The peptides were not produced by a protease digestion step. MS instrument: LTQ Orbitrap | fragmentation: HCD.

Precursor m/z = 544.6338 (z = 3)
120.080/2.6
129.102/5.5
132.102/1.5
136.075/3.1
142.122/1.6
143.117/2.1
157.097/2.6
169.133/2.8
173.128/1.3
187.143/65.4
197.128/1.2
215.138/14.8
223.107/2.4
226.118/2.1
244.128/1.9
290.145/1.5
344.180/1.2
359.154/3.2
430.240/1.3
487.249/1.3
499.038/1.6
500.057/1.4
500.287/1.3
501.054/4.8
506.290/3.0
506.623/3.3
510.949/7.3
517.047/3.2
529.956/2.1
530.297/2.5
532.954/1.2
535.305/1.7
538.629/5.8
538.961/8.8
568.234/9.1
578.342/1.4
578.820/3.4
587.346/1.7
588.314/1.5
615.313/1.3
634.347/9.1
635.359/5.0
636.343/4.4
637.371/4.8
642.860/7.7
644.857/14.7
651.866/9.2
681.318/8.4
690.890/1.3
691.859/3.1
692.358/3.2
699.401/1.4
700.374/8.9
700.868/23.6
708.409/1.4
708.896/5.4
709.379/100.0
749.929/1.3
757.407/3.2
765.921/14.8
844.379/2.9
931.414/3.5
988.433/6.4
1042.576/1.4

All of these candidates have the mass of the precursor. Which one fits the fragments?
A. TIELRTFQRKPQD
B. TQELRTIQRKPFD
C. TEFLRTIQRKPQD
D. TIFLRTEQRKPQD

A.

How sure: firm, 99%
Fragment annotation: y3 +PQD (359.154); y4 +K (487.249); y4^2 (244.128); y9^2 (588.314); y10^2 +L (644.857); y10^3 (430.240); y11^2 +E (709.379); y12^2 +I (765.921); y12^3 (510.949); b2 +TI (215.138); b3 +E (344.180); b10^2 (637.371); b12^2 +PQ (749.929); y10-NH3^2 (636.343); y11-H2O^2 (700.374); y11-NH3^2 (700.868); y12-NH3^2 (757.407); b2-H2O (197.128); a2 (187.143); precursor-H2O^3 (538.629); precursor-NH3^3 (538.961); PQ internal (226.118); Imm-F (120.080)